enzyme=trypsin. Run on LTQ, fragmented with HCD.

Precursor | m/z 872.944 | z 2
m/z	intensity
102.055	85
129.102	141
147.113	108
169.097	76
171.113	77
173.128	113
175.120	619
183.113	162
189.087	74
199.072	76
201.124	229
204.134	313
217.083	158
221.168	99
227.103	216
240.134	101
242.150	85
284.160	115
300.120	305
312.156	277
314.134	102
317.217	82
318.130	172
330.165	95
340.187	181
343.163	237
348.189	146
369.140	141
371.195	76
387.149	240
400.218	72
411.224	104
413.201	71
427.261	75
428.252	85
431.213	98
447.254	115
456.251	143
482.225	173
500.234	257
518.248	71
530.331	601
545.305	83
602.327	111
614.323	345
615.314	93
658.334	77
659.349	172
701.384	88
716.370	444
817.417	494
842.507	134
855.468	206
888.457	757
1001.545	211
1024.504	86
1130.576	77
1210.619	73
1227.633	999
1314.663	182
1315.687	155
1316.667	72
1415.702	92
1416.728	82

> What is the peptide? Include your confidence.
{"ISETSPEIATGGGGGNIGK": "99%"}

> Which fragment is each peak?
102.055 = E immonium | 129.102 = y1-H2O | 147.113 = y1 | 171.113 = internal IG | 173.128 = a2 | 183.113 = b2-H2O | 189.087 = internal TS | 199.072 = internal SE-H2O | 201.124 = b2 | 204.134 = y2 | 217.083 = internal SE | 227.103 = internal PE | 300.120 = internal SET-H2O | 312.156 = b3-H2O | 314.134 = internal SPE | 317.217 = y3 | 318.130 = internal SET | 330.165 = b3 | 340.187 = internal PEI | 411.224 = internal PEIA | 413.201 = b4-H2O | 431.213 = b4 | 500.234 = b5-H2O | 518.248 = b5 | 545.305 = y6 | 602.327 = y7 | 614.323 = y14²⁺ | 659.349 = y8 | 716.370 = y9 | 817.417 = y10 | 888.457 = y11 | 1001.545 = y12 | 1130.576 = y13 | 1210.619 = y14-NH3 | 1227.633 = y14 | 1314.663 = y15 | 1415.702 = y16

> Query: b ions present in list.
b2, b3, b4 and b5.

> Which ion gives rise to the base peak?
At m/z 1227.633 the ion is y14, which denotes the last 14 residues (PEIATGGGGGNIGK), charge 1+.

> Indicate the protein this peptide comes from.
Protein RETICULATA-RELATED 1, chloroplastic (AN1_LOCUS23219, A0A654G4D5), residues 109 to 127 (not unique: other genes encoding it, 4).

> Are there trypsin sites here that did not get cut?
No site was missed.